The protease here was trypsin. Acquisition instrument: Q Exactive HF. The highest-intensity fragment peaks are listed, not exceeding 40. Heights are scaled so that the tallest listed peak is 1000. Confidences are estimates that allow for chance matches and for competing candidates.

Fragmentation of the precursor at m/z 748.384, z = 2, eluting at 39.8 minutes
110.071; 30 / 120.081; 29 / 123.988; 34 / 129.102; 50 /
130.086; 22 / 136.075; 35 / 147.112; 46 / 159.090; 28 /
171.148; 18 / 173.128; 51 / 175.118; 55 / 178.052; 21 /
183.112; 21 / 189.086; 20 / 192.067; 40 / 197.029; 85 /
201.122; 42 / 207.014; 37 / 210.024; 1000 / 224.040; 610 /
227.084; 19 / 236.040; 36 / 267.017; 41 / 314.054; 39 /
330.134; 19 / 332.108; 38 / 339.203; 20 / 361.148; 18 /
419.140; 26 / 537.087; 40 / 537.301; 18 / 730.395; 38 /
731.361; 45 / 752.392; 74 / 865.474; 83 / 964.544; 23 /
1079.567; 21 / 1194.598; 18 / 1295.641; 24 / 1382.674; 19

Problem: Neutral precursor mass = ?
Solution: 1494.753 Da, calculated as (m/z − 1.00728) × 2.

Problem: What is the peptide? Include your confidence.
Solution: ISTDDVLSQNYIK 0.99

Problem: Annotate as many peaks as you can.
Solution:
- y1, 147.112
- y4, 537.301
- y6, 752.392
- y7, 865.474
- y8, 964.544
- y9, 1079.567
- y10, 1194.598
- y11, 1295.641
- y12, 1382.674
- b2, 201.122
- y1-H2O, 129.102
- y1-NH3, 130.086
- b2-H2O, 183.112
- a2, 173.128
- immonium Y, 136.075